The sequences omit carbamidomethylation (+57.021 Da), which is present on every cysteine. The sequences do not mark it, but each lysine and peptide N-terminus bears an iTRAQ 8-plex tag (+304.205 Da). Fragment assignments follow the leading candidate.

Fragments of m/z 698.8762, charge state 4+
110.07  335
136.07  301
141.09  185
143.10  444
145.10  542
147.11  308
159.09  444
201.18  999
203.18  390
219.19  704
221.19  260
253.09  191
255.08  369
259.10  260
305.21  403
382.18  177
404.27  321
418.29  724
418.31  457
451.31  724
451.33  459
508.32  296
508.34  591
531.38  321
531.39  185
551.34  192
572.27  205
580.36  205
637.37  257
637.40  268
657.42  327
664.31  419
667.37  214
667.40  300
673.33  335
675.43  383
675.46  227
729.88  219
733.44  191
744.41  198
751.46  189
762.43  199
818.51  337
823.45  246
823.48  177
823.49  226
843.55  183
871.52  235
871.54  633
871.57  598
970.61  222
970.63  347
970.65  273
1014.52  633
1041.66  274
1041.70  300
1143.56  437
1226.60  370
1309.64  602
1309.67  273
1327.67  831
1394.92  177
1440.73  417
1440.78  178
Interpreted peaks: y(1) at 451.33 | y(2) at 580.36 | y(3) at 667.40 | b(10)(2+) at 673.33 | b(11)(2+) at 729.88 | b(5)-H2O at 744.41 | b(5) at 762.43 | b(7) at 1014.52 | b(8) at 1143.56 | b(9)-H2O at 1226.60 | b(10)-H2O at 1327.67 | b(11)-H2O at 1440.73
Best candidate: GGELTHDETTIIAGALELSEK
Reliability: 90%
Molecular formula: C107[13C]14H202N30[15N]2O42
Theoretical neutral mass: 2791.5065 Da
Precursor mass error: -11.0 ppm
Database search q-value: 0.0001
Order not fixed by the main ion series: G1-T5, H6-D7, I12-L18

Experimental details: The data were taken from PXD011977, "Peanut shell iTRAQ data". Organism: Arachis hypogaea. The sample: run type: fraction series; material: shell; extract: high-pH reversed-phase peptide fraction; itraq channels: mixed treatment conditions. enzyme=trypsin. Mass spectrometer: TripleTOF 5600.